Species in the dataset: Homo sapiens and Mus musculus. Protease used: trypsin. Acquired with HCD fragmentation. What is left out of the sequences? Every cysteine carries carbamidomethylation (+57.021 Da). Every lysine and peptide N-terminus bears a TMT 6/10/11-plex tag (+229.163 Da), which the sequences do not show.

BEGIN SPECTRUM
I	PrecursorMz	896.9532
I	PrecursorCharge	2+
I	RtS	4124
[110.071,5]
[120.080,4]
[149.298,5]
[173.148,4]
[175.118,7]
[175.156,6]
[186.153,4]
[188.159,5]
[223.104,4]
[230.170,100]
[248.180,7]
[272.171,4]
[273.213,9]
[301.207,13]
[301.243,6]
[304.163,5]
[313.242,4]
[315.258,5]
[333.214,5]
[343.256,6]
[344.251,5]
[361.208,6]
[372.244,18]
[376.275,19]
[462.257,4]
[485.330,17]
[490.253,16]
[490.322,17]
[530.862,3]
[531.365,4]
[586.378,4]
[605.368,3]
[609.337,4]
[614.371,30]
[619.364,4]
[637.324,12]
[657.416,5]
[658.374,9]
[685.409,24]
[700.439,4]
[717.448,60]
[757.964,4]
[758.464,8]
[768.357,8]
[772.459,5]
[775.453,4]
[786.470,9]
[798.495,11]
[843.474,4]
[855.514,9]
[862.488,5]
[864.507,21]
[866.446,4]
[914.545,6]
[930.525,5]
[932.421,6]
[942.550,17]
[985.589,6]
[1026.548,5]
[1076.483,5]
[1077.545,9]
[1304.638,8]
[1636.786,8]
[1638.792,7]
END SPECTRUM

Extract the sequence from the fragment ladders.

The precursor, m/z 896.9532 with charge state 2+, has neutral mass 1791.892 Da.

y series, reading in from the C-terminus, initial value water plus a proton (19.018):
y1 376.275: +357.257 = K(+229.16)
y2 490.322: +114.047 = N
y3 619.364: +129.042 = E
y? 775.453: +156.089 = possibly R, or G + V (order not shown)
y? 862.488: +87.035 = S
Spacing between the final y ion and MH+: 930.41 = residues left unassigned

b ladder, starting at 1.007 for a proton, read from the N-terminus:
b1 361.208: +360.201 = M with the terminal +229.16
b2 490.253: +129.045 = E
b3 637.324: +147.071 = F
b4 768.357: +131.033 = M

The complement of y 862.488 lies 163.06 from b 768.357: Y

Together the steps give MEFMYS(156.089 Da)ENK, with each open stretch written as its mass.

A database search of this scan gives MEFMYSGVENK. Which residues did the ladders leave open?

Gap 156.089 -> GV (156.090)
Its calculated mass is 1791.894 Da, and the precursor gives 1791.892.

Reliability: near certain
What each peak is:
230.170 cleaved tag
376.275 y1
490.322 y2
490.253 b2
637.324 b3
768.357 b4
361.208 b1
333.214 a1
862.488 y6
619.364 y3
609.337 a3
775.453 y5
462.257 a2
120.080 F immonium